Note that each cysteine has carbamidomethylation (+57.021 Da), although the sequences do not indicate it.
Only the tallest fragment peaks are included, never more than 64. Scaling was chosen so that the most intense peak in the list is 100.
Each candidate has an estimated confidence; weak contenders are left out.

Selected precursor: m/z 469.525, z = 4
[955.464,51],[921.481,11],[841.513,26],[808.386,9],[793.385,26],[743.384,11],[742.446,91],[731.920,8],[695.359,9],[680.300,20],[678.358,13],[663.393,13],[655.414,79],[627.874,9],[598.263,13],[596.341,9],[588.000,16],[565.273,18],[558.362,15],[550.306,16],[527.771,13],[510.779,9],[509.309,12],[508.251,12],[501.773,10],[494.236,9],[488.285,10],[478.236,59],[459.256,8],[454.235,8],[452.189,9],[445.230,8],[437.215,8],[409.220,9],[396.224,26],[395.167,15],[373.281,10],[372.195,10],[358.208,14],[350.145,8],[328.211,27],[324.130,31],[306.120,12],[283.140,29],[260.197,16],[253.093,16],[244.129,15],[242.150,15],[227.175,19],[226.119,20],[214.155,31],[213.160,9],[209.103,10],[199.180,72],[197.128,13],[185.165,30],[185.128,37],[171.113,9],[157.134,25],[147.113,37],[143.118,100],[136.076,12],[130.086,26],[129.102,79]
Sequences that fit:
#1 ILADHAGLDKVSPGQLIK (firm, 99%)
PTMs: none
Molecular formula: C84H143N23O25
Matched intensity: 50%
Cleavages seen: 14 of 17
Protein's organism: Acetivibrio thermocellus
Precursor neutral mass: 1874.071 Da
Order taken from the database: A3-D4, D9-K10, G14-Q15
Marked peaks:
- y1-H2O, 129.102
- y1-NH3, 130.086
- y1, 147.113
- a2, 199.180
- b2, 227.175
- int. AGL, 242.150
- y2, 260.197
- int. PGQ, 283.140
- int. ADH, 324.130
- y6(2+), 328.211
- y3, 373.281
- int. ADHA, 395.167
- b8(2+), 396.224
- int. LADH, 437.215
- y14(3+), 488.285
- int. PGQLI, 509.309
- y5, 558.362
- y17(3+), 588.000
- y12(2+), 627.874
- y6, 655.414
- y13(2+), 663.393
- b7, 678.358
- y14(2+), 731.920
- y7, 742.446
- b15-NH3(2+), 743.384
- y8, 841.513

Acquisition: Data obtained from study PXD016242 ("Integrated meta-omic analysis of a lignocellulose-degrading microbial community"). The sample: organism: SEM1b microbial consortium (Ruminiclostridium thermocellum, Coprothermobacter proteolyticus, Methanothermobacter thermautotrophicus and others); material: cells from culture; medium: spruce cellulose medium; time: 38 h. Protein digestion was performed with trypsin. Note that the data were acquired on Q Exactive with HCD fragmentation.